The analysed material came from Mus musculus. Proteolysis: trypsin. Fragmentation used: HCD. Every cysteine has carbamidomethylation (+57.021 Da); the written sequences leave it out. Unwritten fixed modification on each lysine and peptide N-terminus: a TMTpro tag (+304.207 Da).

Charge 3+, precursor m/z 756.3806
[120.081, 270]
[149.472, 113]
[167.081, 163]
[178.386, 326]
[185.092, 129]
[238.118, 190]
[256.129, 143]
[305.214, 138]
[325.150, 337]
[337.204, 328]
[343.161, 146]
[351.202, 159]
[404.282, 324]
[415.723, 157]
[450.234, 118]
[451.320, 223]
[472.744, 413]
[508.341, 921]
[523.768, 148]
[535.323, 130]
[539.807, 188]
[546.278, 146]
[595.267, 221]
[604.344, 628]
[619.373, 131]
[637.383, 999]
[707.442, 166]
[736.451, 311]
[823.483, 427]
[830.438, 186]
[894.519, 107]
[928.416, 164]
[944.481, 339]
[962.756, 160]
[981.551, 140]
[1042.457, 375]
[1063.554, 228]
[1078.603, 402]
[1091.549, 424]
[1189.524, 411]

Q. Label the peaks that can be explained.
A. 451.320 [y(1)] | 508.341 [y(2)] | 637.383 [y(3)] | 736.451 [y(4)] | 823.483 [y(5)] | 894.519 [y(6)] | 981.551 [y(7)] | 1078.603 [y(8)] | 539.807 [y(8)^2] | 404.282 [b(1)] | 535.323 [b(2)] | 928.416 [b(5)] | 1042.457 [b(6)] | 1189.524 [b(7)] | 619.373 [y(3)-H2O] | 604.344 [b(3)-H3PO4] | 830.438 [b(5)-H3PO4] | 944.481 [b(6)-H3PO4] | 1091.549 [b(7)-H3PO4] | 167.081 [int. PS-H2O] | 185.092 [int. PS] | 238.118 [int. PSA-H2O] | 256.129 [int. PSA] | 343.161 [int. PSAS] | 120.081 [Imm-F] | 305.214 [intact tag]

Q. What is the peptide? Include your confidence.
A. VMS[Phospho]PENFPSASVEGK
Probability: 0.99

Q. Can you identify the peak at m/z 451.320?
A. m/z 451.320 represents y(1), namely the last residue (K), charge 1+.

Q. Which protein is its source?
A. Chromodomain-helicase-DNA-binding protein 9 (Chd9, Q8BYH8), residues 547 to 561.

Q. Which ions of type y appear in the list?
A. y1, y2, y3, y4, y5, y6, y7 and y8.